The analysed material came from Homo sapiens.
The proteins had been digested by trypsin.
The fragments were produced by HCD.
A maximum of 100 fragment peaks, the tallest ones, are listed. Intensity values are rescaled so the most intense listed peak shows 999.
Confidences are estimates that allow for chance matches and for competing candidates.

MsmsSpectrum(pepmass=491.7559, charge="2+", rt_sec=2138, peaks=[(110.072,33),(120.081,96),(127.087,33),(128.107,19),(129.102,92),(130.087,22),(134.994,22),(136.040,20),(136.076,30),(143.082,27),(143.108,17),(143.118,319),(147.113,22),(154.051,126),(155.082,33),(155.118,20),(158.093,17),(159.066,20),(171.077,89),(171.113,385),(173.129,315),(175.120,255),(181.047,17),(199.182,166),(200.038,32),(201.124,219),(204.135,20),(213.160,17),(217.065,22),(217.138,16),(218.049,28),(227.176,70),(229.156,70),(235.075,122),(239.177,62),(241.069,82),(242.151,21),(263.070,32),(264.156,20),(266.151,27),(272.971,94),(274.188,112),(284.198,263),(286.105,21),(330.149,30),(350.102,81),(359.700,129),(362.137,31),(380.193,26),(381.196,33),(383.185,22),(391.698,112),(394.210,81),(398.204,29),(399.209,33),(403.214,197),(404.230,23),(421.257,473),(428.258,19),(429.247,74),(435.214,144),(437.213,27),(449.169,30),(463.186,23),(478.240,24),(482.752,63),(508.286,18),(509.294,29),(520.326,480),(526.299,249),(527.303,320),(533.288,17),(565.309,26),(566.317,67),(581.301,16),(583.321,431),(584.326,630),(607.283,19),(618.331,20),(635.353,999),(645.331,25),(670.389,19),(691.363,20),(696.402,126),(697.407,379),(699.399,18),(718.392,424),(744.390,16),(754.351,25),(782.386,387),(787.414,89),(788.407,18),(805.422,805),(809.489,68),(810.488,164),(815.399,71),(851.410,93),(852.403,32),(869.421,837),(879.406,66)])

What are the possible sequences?
ISM[Oxidation]DVFVR
Certainty: confident

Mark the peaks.
Imm-F at 120.08 | y1-NH3+ at 158.09 | a2+ at 173.13 | y1+ at 175.12 | b2+ at 201.12 | y2+ at 274.19 | b3-H2O+ at 330.15 | internal-SM[Oxidation]D at 350.10 | y6-CH4SO++ at 359.70 | internal-M[Oxidation]DV at 362.14 | y6-NH3++ at 383.19 | y6++ at 391.70 | y7-CH4SO++ at 403.21 | y3-NH3+ at 404.23 | y3+ at 421.26 | y7++ at 435.21 | internal-SM[Oxidation]DV at 449.17 | b4+ at 463.19 | parent-H2O++ at 482.75 | y4+ at 520.33 | y5-NH3+ at 618.33 | y5+ at 635.35 | y6-CH4SO+ at 718.39 | b7-CH4SO+ at 744.39 | y6+ at 782.39 | y7-CH4SO+ at 805.42 | y7-H2O+ at 851.41 | y7+ at 869.42

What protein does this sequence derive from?
Lysine-specific demethylase 4A (KDM4A, O75164), residues 315 to 322 (shared; other genes: 1).

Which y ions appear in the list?
y1, y2, y3, y4, y5, y6 and y7.

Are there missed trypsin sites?
Missed cleavages: none.

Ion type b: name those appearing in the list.
b2 and b4.